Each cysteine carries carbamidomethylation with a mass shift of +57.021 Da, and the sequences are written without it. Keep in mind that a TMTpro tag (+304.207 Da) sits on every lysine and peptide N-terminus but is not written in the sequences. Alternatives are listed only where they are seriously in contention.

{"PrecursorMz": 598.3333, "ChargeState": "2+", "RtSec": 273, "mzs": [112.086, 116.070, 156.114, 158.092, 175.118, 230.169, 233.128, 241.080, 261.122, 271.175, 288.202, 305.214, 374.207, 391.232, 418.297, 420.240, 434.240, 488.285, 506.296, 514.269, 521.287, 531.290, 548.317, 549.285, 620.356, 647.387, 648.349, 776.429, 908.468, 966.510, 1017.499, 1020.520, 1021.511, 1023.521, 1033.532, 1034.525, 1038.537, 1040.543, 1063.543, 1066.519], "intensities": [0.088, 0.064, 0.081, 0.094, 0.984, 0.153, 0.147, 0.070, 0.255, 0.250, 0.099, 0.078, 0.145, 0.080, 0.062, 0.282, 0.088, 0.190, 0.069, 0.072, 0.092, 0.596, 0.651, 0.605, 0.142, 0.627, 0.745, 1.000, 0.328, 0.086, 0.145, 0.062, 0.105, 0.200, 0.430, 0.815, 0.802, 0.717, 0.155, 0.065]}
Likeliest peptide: DEVPYLR - firm, 99%
PTMs: only the fixed ones
Error: -4.1 ppm
Matched intensity: 62%
Bonds covered: 5 of 6
Protein: Cytosol aminopeptidase (LAP3, P28838)
Residues: 490-496
Species: Homo sapiens
Measured neutral mass: 1194.652 Da
Assignments: y6 at 776.43, y1 at 175.12, b3 at 648.35, y4 at 548.32, y5 at 647.39, b2 at 549.29, y4-NH3 at 531.29, b5 at 908.47, b1 at 420.24, int(PY) at 261.12, y2-NH3 at 271.18, int(PY-CO) at 233.13, int(PYL) at 374.21, a3 at 620.36, y2 at 288.20, y1-NH3 at 158.09, a2 at 521.29, immonium R-NH3 at 112.09, y3-NH3 at 434.24, whole tag at 305.21

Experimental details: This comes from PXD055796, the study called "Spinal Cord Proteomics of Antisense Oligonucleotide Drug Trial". The sample under study is from Homo sapiens. Post-mortem spinal cord tissue from C9orf72 ALS patients treated with the antisense oligonucleotide BIIB078, untreated C9orf72 ALS cases and controls was profiled by global proteomics to assess target engagement and proteome changes. Samples were TMT-multiplexed in two batches, each fractionated offline by high-pH reversed-phase chromatography. Conditions of this sample: run type: fraction series; material: spinal cord tissue; extract: high-pH reversed-phase peptide fraction; fraction: 57. The peptides result from digestion with trypsin. Fragment spectra were generated by HCD and measured on Orbitrap Astral.